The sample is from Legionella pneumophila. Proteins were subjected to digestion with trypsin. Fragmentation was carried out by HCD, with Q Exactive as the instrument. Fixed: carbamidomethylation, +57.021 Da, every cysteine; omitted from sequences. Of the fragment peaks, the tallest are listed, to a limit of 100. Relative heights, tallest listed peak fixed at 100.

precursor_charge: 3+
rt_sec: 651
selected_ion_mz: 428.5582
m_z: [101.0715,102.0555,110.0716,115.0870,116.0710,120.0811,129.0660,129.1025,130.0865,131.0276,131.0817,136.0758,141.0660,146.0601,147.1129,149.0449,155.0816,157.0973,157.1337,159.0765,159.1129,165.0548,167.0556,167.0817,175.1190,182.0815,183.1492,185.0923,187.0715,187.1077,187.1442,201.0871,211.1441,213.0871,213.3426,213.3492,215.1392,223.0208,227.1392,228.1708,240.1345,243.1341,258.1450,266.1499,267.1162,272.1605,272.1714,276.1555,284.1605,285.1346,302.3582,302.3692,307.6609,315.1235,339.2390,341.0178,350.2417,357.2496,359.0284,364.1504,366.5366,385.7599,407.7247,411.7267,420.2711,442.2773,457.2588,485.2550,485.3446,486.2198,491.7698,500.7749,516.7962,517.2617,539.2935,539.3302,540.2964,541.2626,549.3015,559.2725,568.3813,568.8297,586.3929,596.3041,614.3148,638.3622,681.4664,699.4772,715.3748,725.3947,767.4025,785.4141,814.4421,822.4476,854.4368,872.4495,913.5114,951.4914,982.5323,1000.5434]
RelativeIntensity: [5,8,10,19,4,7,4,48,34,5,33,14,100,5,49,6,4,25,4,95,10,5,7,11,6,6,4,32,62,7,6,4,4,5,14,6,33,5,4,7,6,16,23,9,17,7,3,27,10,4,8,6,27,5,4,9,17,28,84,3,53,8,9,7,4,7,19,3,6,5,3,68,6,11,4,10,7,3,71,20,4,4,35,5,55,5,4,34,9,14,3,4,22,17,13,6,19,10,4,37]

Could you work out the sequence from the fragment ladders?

The uncharged mass of the precursor at m/z 428.5582 (3+) is 1282.653 Da.

The y series is read from the C-terminus and starts from water plus a proton (19.018):
y1 147.1129: +128.0951 = K
y2 276.1555: +129.0426 = E
y(n) 559.2725: +283.1170 = a gap (could be P + W, in either order)
y(n) 715.3748: +156.1023 = R
y(n) 814.4421: +99.0673 = V
y(n) 913.5114: +99.0693 = V
y(n) 1000.5434: +87.0320 = S
From the last y ion to the intact peptide (MH+): 283.12 = a gap (could be P + W, in either order)

b ions in order from the N-terminus, measured from a proton (1.007):
b(n) 187.0715: +186.0642 = a gap (could be W, or A + D, or E + G, in either order)
b(n) 725.3947: +538.3232 = an unassigned stretch
b(n) 822.4476: +97.0529 = P

Given the precursor mass, the b ion at 187.0715 and the y ion at 1000.5434 break bonds that are 97.05 apart: P
Given the precursor mass, the b ion at 822.4476 and the y ion at 276.1555 break bonds that are 186.06 apart: a gap (could be W, or A + D, or E + G, in either order)

From these steps alone: [186.0642]PSVVRP[186.06]EK.

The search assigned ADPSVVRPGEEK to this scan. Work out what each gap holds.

AD weighs 186.064, for the gap of 186.0642.
GE weighs 186.064, for the gap of 186.06.
The whole peptide comes to 1282.652 Da, against 1282.653 measured.

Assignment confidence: high, 99%
What each peak is: {"immonium E": 102.0555, "y1-H2O+": 129.1025, "y1-NH3+": 130.0865, "y1+": 147.1129, "a2+": 159.0765, "b2+": 187.0715, "y2-H2O+": 258.1450, "int. PSV-H2O": 266.1499, "y2+": 276.1555, "int. PSV": 284.1605, "y10+++": 366.5366, "y7++": 407.7247, "b8++": 411.7267, "int. SVVR": 442.2773, "y8++": 457.2588, "y9-H2O++": 491.7698, "y9++": 500.7749, "int. PSVVR": 539.3302, "y10-H2O++": 540.2964, "y5-H2O+": 541.2626, "y10++": 549.3015, "y5+": 559.2725, "y6+": 715.3748, "b7+": 725.3947, "y7+": 814.4421, "b8+": 822.4476, "y8+": 913.5114, "y9-H2O+": 982.5323, "y9+": 1000.5434}